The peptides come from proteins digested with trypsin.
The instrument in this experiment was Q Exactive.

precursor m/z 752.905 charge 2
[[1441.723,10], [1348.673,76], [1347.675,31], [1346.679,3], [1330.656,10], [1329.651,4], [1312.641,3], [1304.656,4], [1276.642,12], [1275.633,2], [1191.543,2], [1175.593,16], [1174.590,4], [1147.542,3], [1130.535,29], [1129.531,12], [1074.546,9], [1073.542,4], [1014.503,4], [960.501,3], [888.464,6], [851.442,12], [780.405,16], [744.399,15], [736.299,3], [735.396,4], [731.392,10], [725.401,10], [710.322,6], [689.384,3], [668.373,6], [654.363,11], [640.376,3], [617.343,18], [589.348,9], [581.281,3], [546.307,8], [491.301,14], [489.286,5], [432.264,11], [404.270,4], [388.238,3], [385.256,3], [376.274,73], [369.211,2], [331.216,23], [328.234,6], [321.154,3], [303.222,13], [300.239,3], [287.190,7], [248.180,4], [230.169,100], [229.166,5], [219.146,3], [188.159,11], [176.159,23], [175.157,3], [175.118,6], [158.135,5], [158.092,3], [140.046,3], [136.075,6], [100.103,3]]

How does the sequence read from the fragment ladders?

Precursor m/z 752.905 at 2+ works out to 1503.795 Da neutral mass.

y-ion ladder, read starting at the C-terminus, from H2O plus a proton (19.018):
y1 376.274: +357.256 = K(+229.16)
y2 491.301: +115.027 = D
y3 654.363: +163.062 = Y
y4 725.401: +71.038 = A
y5 888.464: +163.063 = Y
y ion 1073.542: +185.078 = a gap consistent with A + N, or G + Q
y ion 1174.590: +101.048 = T
Spacing between the final y ion and MH+: 330.21 = T with the terminal +229.16

Starting from a proton (1.007), the b series reads from the N-terminus:
b1 331.216: +330.209 = T with the terminal +229.16
b2 432.264: +101.048 = T
b3 489.286: +57.022 = G
b4 546.307: +57.021 = G
b5 617.343: +71.036 = A
b6 780.405: +163.062 = Y
b7 851.442: +71.037 = A
b8 1014.503: +163.061 = Y
b9 1129.531: +115.028 = D
MH+ less water exceeds the last b ion by 357.26, corresponding to K(+229.16)

With a calculated mass of 1503.798 Da, (tmt)-TTGGAYAYDK(tmt) is the matched peptide.

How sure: confident
Peak assignments:
| m/z | ion |
|---|---|
| 376.274 | y1 |
| 491.301 | y2 |
| 654.363 | y3 |
| 725.401 | y4 |
| 888.464 | y5 |
| 1073.542 | y8 |
| 1174.590 | y9 |
| 331.216 | b1 |
| 432.264 | b2 |
| 489.286 | b3 |
| 546.307 | b4 |
| 617.343 | b5 |
| 780.405 | b6 |
| 851.442 | b7 |
| 1014.503 | b8 |
| 1129.531 | b9 |
| 303.222 | a1 |
| 404.270 | a2 |
| 589.348 | a5 |
| 136.075 | immonium Y |
| 230.169 | tag ion |